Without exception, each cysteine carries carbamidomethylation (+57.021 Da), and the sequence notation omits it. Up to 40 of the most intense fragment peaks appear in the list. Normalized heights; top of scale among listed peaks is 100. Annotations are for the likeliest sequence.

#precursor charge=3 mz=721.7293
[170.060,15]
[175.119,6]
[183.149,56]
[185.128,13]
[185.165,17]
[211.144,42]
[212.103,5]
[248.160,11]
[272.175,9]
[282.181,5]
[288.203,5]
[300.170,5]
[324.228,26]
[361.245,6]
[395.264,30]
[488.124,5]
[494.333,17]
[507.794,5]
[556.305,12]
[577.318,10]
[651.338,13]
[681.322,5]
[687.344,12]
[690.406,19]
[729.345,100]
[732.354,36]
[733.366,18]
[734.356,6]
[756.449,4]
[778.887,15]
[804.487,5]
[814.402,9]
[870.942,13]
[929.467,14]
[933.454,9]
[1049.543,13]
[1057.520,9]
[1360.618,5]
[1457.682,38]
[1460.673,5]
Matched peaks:
y1+	175.119
a2+	185.165
y2+	288.203
internal-PII	324.228
internal-PIIA	395.264
internal-PIIAV	494.333
y4+	556.305
y5+	687.344
y12++	729.345
y13++	778.887
y14++	814.402
y15++	870.942
y7+	929.467
y8+	1057.520
y11+	1360.618
y12+	1457.682
Assignment: IVPIIAVPSSEQEIMHMLR - very high
Modified residues: none; Calculated monoisotopic mass: 2162.1592 Da; Precursor mass error: +3.2 ppm; Explained intensity: 51%; Species: Homo sapiens; Order not shown by the fragments: I1-I4, S9-E11, E13-I14, H16-M17

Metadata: Biological source: Homo sapiens. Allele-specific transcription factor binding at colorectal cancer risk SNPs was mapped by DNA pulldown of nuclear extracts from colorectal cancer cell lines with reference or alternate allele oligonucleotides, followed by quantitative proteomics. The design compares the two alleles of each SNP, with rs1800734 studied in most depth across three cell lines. The sample: strain: LoVo. For digestion, trypsin was used. The spectra were recorded with HCD fragmentation.